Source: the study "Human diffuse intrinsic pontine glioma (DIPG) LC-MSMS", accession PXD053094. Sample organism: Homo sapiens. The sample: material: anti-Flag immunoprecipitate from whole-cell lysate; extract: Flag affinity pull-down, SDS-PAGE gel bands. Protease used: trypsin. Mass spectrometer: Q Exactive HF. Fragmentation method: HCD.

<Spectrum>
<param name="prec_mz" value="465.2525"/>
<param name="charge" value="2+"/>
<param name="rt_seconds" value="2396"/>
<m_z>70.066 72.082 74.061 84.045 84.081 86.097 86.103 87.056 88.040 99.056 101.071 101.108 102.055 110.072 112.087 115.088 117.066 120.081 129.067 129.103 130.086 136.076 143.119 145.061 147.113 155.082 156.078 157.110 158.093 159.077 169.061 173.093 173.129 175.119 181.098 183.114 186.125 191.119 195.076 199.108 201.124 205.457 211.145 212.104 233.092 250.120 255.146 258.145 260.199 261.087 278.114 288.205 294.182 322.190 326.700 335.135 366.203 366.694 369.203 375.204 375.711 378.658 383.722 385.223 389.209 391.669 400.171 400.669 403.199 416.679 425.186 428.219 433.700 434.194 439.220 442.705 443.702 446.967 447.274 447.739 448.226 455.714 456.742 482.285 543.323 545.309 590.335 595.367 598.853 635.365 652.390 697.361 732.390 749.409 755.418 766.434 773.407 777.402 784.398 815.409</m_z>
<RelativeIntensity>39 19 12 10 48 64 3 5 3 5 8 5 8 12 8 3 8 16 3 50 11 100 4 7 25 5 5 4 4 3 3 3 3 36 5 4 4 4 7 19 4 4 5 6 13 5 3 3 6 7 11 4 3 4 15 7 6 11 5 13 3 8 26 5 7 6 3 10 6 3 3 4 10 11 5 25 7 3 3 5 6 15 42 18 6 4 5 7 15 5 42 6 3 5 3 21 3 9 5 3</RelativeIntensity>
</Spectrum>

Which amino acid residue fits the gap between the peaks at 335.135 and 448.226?
Peak-to-peak difference 113.091; matches leucine or isoleucine (L/I), residue mass 113.084.

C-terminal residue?
R (arginine).

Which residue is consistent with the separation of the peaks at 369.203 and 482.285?
Spacing 113.082 -> leucine or isoleucine (L/I), residue mass 113.084.

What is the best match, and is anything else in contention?
YNGLIH[Carbamidomethyl]R, fairly confident, 90%

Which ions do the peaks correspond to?
175.12 = y1 | 369.20 = y2 | 482.29 = y3 | 595.37 = y4 | 652.39 = y5 | 326.70 = y5++ | 766.43 = y6 | 383.72 = y6++ | 278.11 = b2 | 335.14 = b3 | 448.23 = b4 | 157.11 = y1-H2O | 158.09 = y1-NH3 | 635.37 = y5-NH3 | 749.41 = y6-NH3 | 375.20 = y6-NH3++ | 261.09 = b2-NH3 | 250.12 = a2 | 456.74 = prec-NH3++ | 86.10 = L/I immonium | 87.06 = N immonium | 110.07 = H immonium | 112.09 = R-NH3 immonium | 136.08 = Y immonium